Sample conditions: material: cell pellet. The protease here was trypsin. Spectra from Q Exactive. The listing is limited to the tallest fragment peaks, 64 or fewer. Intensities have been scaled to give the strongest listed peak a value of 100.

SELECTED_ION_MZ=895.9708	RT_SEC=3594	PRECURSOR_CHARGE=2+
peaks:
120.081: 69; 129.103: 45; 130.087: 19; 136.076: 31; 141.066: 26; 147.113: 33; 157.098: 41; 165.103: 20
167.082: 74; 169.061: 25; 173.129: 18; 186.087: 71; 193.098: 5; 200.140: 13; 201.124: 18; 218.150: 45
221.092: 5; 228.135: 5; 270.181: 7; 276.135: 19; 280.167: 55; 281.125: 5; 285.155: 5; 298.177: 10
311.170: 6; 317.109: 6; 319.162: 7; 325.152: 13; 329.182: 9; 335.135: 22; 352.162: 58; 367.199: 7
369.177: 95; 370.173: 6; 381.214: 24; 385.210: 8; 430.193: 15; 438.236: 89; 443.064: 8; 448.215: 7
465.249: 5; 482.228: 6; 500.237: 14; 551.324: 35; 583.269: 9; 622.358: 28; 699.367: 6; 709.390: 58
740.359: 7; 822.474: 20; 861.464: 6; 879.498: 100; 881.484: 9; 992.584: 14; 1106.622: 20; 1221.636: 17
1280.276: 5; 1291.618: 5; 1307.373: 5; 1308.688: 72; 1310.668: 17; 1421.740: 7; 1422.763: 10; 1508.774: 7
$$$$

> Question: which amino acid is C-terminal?
Residue: lysine (K).

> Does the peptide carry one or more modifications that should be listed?
No.

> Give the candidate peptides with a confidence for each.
{"ANPSISDNLGLSALGYAK": 0.99}

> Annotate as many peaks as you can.
879.498: y9, 438.236: y4, 1308.688: y13, 186.087: b2, 352.162: b4-H2O, 709.390: y7, 280.167: internal PSI-H2O, 129.103: y1-H2O, 218.150: y2, 551.324: y5, 147.113: y1, 136.076: immonium Y, 622.358: y6, 169.061: b2-NH3, 381.214: y3, 822.474: y8, 1106.622: y11, 130.087: y1-NH3, 201.124: y2-NH3, 430.193: internal ISDN, 992.584: y10, 500.237: internal PSISD, 200.140: y2-H2O, 298.177: internal PSI, 329.182: internal GLSA, 385.210: internal PSIS, 370.173: b4, 317.109: internal SDN, 285.155: internal NLG, 221.092: internal GY, 228.135: internal NL, 193.098: internal GY-CO, 465.249: b5-H2O

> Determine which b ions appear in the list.
b2 and b4.